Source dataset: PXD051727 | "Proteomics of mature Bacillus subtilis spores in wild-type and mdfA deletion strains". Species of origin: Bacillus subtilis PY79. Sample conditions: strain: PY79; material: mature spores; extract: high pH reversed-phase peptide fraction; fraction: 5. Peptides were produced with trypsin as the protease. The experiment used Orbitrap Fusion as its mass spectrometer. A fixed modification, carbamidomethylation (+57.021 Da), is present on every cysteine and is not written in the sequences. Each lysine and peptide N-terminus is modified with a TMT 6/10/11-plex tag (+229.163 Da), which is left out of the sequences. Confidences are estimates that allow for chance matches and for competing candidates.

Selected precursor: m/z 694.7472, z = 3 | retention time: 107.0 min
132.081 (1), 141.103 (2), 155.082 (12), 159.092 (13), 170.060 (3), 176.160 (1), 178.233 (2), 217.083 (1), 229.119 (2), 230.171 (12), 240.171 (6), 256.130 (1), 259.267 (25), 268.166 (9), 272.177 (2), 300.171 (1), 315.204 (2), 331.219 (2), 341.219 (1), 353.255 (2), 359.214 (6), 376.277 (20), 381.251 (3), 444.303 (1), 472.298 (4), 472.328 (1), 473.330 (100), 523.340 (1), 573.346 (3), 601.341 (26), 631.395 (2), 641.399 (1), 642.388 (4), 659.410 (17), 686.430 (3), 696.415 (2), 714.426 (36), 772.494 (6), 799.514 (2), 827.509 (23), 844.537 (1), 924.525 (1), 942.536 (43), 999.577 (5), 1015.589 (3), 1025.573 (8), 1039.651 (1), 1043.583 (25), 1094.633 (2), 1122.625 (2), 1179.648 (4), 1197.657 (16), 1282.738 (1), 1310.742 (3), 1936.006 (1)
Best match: ELELLDTPGILWPK
Confidence: confident, 99%
Modified residues: only the fixed ones; Chemical formula: C93[13C]8H162N18[15N]2O26; Precursor error: +0.9 ppm; Intensity explained: 87%; Cleavages seen: 12 of 13; Taxon: Bacillus subtilis; Residues whose order the peaks leave open: P8-G9
Fragment matches: y2 (473.330) | b6 (942.536) | b4 (714.426) | b3 (601.341) | b7 (1043.583) | b5 (827.509) | y1 (376.277) | y3 (659.410) | b9 (1197.657) | Imm-W (159.092) | PG internal (155.082) | cleaved tag (230.171) | PGI internal (268.166) | b7-H2O (1025.573) | y4 (772.494) | b1 (359.214) | y3-NH3 (642.388) | b2 (472.298) | b9-H2O (1179.648) | a7 (1015.589) | a3 (573.346) | a4 (686.430) | PGIL internal (381.251) | b10 (1310.742) | b4-H2O (696.415) | LD internal (229.119) | a1 (331.219) | LW-CO internal (272.177) | b8-H2O (1122.625) | a5 (799.514) | TPG internal (256.130) | y3-H2O (641.399) | b6-H2O (924.525) | a2 (444.303) | DT internal (217.083) | y7 (1039.651) | LW internal (300.171)